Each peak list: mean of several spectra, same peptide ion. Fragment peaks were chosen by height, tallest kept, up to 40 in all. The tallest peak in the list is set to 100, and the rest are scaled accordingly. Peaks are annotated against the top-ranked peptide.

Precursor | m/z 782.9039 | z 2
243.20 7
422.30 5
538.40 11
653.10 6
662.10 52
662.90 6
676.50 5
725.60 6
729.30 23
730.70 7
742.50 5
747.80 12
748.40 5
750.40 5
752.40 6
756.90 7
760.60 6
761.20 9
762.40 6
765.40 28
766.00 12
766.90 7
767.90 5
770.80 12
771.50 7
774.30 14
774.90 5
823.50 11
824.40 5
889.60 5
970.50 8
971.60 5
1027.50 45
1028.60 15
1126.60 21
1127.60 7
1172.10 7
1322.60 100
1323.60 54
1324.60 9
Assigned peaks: {"422.30": "b4-NH3", "538.40": "b5", "662.10": "y12++", "676.50": "y6", "742.50": "b7", "823.50": "y7", "824.40": "y7 isotope", "889.60": "b8", "970.50": "y8", "971.60": "y8 isotope", "1027.50": "y9", "1028.60": "y9 isotope", "1126.60": "y10", "1127.60": "y10 isotope", "1322.60": "y12", "1323.60": "y12 isotope"}
Candidates:
  NQPVVGFFTEDALK - 99%
Elemental formula: C72H109N17O22
Monoisotopic mass: 1563.7933 Da
Matched intensity: 62%
From protein: Type 2A phosphatase activator tip41 (tip41, Q9USK5)
Order taken from the database: N1-Q2, P3-V4, T9-K14

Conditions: Organism of origin: Schizosaccharomyces pombe. The experiment used CID for fragmentation. Expect fragment mass errors of up to 0.5 m/z.